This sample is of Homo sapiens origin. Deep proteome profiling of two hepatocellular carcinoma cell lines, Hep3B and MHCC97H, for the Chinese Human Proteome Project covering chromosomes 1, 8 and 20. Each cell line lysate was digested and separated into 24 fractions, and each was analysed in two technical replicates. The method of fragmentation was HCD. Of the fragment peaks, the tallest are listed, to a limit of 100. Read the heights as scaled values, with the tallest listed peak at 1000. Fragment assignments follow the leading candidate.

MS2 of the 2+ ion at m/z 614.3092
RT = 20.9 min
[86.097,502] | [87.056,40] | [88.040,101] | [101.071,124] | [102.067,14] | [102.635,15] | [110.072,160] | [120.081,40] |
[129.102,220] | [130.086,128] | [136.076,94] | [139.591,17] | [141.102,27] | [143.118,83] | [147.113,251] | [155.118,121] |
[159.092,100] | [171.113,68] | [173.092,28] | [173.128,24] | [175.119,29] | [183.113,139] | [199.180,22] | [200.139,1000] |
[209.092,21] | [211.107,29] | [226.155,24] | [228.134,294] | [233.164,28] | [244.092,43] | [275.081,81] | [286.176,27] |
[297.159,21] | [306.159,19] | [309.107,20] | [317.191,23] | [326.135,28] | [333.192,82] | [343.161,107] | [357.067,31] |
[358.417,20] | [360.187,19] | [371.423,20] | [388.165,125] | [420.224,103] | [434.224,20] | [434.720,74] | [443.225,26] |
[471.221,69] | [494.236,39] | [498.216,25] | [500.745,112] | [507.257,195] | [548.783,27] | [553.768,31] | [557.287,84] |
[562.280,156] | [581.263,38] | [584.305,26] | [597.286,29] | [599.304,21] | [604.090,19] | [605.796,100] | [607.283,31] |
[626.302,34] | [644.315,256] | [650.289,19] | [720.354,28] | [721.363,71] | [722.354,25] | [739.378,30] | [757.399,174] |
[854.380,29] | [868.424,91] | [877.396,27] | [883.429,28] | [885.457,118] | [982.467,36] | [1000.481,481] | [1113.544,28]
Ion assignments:
86.097,imm(L/I)
87.056,a1
88.040,imm(D)
101.071,imm(Q)
110.072,imm(H)
129.102,y1-H2O
130.086,y1-NH3
147.113,y1
159.092,imm(W)
200.139,a2
211.107,b2-NH3
228.134,b2
244.092,internal DQ
326.135,b3-NH3
333.192,y2
343.161,b3
420.224,y3
434.224,y7-H2O 2+
434.720,y7-NH3 2+
443.225,a4
471.221,b4
494.236,internal DQLH
500.745,y8 2+
507.257,y4
557.287,y9 2+
584.305,b5
605.796,precursor-NH3 2+
626.302,y5-H2O
644.315,y5
721.363,b6
757.399,y6
868.424,y7-NH3
885.457,y7
982.467,y8-H2O
1000.481,y8
Assignment: NLDQLHSSWK
Conf.: confident
Precursor mass error: -0.4 ppm; Intensity explained: 75%; Bonds covered: 9 of 9; Source protein: Protein FAM91A1 (FAM91A1, Q658Y4); Taxon: Homo sapiens; Observed mass: 1226.604 Da; Residues the ladder does not order: none